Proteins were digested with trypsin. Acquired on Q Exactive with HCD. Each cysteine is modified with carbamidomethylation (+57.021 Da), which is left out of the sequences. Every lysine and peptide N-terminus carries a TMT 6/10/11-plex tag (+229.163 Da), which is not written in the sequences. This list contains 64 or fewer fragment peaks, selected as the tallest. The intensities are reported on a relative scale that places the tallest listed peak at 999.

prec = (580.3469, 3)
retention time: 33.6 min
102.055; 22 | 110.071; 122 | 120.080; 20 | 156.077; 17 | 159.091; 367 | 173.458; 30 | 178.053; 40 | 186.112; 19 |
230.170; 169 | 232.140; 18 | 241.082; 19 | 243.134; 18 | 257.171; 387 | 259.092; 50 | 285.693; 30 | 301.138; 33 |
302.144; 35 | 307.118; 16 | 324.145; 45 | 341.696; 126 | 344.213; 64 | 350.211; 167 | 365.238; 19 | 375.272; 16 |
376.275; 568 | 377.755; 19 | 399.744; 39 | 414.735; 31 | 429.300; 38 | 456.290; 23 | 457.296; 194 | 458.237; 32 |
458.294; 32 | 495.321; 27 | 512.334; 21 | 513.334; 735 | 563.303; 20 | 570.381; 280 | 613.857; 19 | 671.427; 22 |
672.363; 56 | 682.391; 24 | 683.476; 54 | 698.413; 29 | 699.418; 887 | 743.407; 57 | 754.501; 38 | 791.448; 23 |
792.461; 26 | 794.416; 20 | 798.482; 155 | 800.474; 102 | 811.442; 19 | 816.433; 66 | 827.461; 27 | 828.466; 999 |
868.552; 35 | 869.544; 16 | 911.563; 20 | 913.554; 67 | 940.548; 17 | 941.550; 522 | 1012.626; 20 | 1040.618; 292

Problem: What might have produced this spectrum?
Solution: NILEEIVWHK, confident, 99%

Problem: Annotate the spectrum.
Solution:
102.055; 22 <imm. E> | 110.071; 122 <imm. H> | 120.080; 20 <unassigned> | 156.077; 17 <unassigned> | 159.091; 367 <imm. W> | 173.458; 30 <unassigned> | 178.053; 40 <unassigned> | 186.112; 19 <unassigned> |
230.170; 169 <intact tag> | 232.140; 18 <unassigned> | 241.082; 19 <int. EE-18> | 243.134; 18 <int. LE> | 257.171; 387 <y2^2> | 259.092; 50 <int. EE> | 285.693; 30 <unassigned> | 301.138; 33 <unassigned> |
302.144; 35 <unassigned> | 307.118; 16 <unassigned> | 324.145; 45 <int. WH> | 341.696; 126 <y3-17^2> | 344.213; 64 <b1> | 350.211; 167 <y3^2> | 365.238; 19 <unassigned> | 375.272; 16 <unassigned> |
376.275; 568 <y1> | 377.755; 19 <unassigned> | 399.744; 39 <y4^2> | 414.735; 31 <unassigned> | 429.300; 38 <a2> | 456.290; 23 <y5^2> | 457.296; 194 <b2> | 458.237; 32 <unassigned> |
458.294; 32 <unassigned> | 495.321; 27 <y2-18> | 512.334; 21 <unassigned> | 513.334; 735 <y2> | 563.303; 20 <unassigned> | 570.381; 280 <b3> | 613.857; 19 <unassigned> | 671.427; 22 <a4> |
672.363; 56 <unassigned> | 682.391; 24 <unassigned> | 683.476; 54 <unassigned> | 698.413; 29 <y9^2> | 699.418; 887 <b4> | 743.407; 57 <unassigned> | 754.501; 38 <unassigned> | 791.448; 23 <unassigned> |
792.461; 26 <unassigned> | 794.416; 20 <unassigned> | 798.482; 155 <y4> | 800.474; 102 <a5> | 811.442; 19 <b5-17> | 816.433; 66 <unassigned> | 827.461; 27 <unassigned> | 828.466; 999 <b5> |
868.552; 35 <unassigned> | 869.544; 16 <unassigned> | 911.563; 20 <y5> | 913.554; 67 <a6> | 940.548; 17 <unassigned> | 941.550; 522 <b6> | 1012.626; 20 <a7> | 1040.618; 292 <b7>

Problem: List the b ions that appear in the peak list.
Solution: b1, b2, b3, b4, b5, b6 and b7.

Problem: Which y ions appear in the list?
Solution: y1, y2, y3, y4, y5 and y9.